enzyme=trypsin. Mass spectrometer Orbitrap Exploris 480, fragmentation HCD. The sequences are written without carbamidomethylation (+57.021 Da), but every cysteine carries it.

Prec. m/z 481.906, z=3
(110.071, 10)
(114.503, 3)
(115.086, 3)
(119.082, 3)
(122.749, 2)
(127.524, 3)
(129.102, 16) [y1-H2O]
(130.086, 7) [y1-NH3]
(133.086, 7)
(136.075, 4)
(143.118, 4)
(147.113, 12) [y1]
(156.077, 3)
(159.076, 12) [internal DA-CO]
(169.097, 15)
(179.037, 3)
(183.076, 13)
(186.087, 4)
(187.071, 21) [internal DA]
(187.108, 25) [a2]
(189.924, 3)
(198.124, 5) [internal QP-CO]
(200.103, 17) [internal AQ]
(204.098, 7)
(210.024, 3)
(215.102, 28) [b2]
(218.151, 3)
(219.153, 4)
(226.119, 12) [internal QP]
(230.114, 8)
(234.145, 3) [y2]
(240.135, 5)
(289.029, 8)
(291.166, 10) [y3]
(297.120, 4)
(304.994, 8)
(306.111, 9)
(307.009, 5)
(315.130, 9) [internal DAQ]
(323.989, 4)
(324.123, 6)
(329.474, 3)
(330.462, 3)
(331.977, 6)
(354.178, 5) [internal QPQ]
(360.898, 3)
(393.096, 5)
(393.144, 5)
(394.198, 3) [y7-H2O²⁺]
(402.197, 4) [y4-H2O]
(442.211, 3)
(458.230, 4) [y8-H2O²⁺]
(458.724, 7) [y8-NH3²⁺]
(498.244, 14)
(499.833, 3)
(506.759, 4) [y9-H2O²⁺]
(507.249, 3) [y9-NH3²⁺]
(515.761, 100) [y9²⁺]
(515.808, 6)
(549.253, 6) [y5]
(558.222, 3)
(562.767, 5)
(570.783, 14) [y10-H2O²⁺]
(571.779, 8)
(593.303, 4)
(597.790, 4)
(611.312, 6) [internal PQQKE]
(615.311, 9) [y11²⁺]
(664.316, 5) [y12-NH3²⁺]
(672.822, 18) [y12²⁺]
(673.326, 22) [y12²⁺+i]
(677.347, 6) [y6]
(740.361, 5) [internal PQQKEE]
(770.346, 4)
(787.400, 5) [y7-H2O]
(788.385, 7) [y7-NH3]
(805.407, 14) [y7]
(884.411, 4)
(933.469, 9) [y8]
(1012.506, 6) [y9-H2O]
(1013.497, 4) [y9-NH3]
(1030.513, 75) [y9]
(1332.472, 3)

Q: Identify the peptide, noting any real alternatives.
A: VDAQPQQKEEGSK
ID confidence: 0.99

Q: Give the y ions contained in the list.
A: y1, y2, y3, y5, y6, y7, y8, y9, y11 and y12.

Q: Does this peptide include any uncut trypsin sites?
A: The enzyme failed to cut after K8, giving a count of 1.